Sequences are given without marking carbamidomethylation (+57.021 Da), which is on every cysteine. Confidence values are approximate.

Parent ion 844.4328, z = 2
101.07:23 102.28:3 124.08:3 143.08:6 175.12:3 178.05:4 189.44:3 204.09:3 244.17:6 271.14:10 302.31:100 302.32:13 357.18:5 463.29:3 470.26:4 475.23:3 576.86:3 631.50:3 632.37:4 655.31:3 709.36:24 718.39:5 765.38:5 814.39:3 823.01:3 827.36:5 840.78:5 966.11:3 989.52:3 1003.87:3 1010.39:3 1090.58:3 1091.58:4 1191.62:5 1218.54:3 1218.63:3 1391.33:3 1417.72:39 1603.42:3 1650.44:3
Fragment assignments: 101.07 [immonium Q]; 143.08 [b2]; 175.12 [y1]; 271.14 [b3]; 632.37 [y5]; 709.36 [y12^2]; 989.52 [y8]; 1090.58 [y9]; 1091.58 [y9 M+1]; 1191.62 [y10]; 1417.72 [y12]
Likeliest peptide: AAQPETTEEVTDLKR
Match confidence: high
PTMs: none
Chemical formula: C70H118N20O28
Monoisotopic mass: 1686.8424 Da
Error: +5.1 ppm
Explained intensity: 37%
Cleavages seen: 7 of 14

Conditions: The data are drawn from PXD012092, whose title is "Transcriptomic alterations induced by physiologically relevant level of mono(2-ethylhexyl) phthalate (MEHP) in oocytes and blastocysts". Species: Bos taurus. Sample details: material: in vitro matured oocytes (pool of 200). Cleavage enzyme: trypsin. Acquisition was done on Q Exactive.